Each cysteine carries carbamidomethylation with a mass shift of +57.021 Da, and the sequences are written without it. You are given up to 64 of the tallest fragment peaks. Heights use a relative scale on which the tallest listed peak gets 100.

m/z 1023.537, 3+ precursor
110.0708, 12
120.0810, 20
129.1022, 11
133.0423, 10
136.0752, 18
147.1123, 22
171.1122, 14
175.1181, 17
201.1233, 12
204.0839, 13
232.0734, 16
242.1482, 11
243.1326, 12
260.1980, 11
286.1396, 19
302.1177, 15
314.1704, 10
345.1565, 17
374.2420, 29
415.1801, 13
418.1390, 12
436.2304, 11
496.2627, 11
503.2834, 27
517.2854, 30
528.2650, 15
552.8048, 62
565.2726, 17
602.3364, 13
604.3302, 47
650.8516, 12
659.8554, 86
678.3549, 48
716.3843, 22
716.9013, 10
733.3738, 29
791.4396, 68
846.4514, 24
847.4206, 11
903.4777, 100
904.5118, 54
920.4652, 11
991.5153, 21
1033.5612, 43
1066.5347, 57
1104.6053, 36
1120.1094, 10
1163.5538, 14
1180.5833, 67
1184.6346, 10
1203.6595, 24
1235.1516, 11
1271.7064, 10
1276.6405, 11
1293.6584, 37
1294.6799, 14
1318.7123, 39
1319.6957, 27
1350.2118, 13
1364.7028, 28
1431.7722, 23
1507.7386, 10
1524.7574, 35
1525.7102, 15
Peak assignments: 147.1123 y1 +K; 260.1980 y2 +L; 374.2420 y3 +N; 503.2834 y4 +E; 604.3302 y5 +T; 733.3738 y6 +E; 846.4514 y7 +L; 903.4777 y8 +G; 1066.5347 y9 +Y; 1180.5833 y10 +N; 1293.6584 y11 +L; 1364.7028 y12 +A; 1524.7574 y13 +C; 171.1122 b2 +IG; 436.2304 b4 +HQ; 565.2726 b5 +E; 678.3549 b6 +L; 791.4396 b7 +I; 904.5118 b8 +L; 1033.5612 b9 +E; 517.2854 b9++; 1104.6053 b10 +A; 552.8048 b10++; 1203.6595 b11 +V; 602.3364 b11++; 1318.7123 b12 +D; 659.8554 b12++; 1431.7722 b13 +L; 716.3843 b13++; 129.1022 y1-H2O; 1163.5538 y10-NH3; 1276.6405 y11-NH3; 1507.7386 y13-NH3; 650.8516 b12-H2O++; 232.0734 int CA; 243.1326 int EL; 286.1396 int AVD; 314.1704 int LEA; 345.1565 int LCA; 415.1801 int EAVD; 110.0708 H immonium; 133.0423 C(cam) immonium; 136.0752 Y immonium
Leading candidate: IGHQELILEAVDLLCALNYGLETENLK
Probability correct: 0.99
Explained intensity: 82%; Protein's organism: Mus musculus; Order not fixed by the main ion series: I1-G2, H3-Q4

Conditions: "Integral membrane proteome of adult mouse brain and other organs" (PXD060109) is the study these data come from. The sample was prepared from Mus musculus. Label-free quantitative proteomics of integral membrane fractions from brain and other organs of adult wild-type mice, used to compare the abundance of calcium transport systems (PMCA, NCX, SERCA) across tissues. There is one run per tissue. Conditions of this sample: genotype: wild type; material: forebrain; extract: integral membrane fraction (carbonate-extracted); time: adult. The protein sample was treated with trypsin for digestion.